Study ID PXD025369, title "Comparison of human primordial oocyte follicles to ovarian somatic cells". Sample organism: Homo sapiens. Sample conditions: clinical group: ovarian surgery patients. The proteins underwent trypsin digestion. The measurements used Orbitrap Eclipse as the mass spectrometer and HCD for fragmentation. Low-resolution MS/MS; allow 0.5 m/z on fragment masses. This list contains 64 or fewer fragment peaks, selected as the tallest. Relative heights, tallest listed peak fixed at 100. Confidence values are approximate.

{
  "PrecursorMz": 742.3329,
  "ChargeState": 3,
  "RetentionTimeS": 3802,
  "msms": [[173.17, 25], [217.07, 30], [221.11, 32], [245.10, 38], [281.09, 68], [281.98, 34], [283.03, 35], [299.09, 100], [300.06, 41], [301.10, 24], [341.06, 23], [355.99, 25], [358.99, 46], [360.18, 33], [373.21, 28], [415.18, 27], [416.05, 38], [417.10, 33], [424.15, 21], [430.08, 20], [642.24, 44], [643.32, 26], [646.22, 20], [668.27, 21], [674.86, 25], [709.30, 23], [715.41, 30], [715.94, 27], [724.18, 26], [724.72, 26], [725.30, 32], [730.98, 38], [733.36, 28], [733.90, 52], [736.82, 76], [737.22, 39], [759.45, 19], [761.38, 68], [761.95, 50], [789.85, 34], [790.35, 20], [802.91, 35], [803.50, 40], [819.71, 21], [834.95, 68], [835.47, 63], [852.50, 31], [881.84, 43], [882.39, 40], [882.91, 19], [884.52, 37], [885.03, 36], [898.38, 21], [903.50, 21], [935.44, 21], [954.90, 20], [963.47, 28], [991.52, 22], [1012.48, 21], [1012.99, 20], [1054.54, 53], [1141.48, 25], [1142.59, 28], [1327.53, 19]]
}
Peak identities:
761.38 b8 or y14++
1054.54 y10
642.24 y6
881.84 y17++
245.10 b2
789.85 y15++
217.07 a2
373.21 y3
1141.48 y11
898.38 b9
1327.53 y12
Matches:
- DEAM(+15.99)AIGGHWSPSLDGPDPEK - fairly confident, 90%
Mods: oxidation on M4
Theoretical neutral mass: 2223.9743 Da
Bonds covered: 8 of 20
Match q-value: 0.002
Protein: Cell division cycle and apoptosis regulator protein 1 (CCAR1, Q8IX12)
Position in protein: 495-515
Protein's organism: Homo sapiens
Measured neutral mass: 2223.977 Da
Order not fixed by the main ion series: D1-E2, A3-M4, A5-I6, G7-H9, P12-D15, G16-D18, P19-K21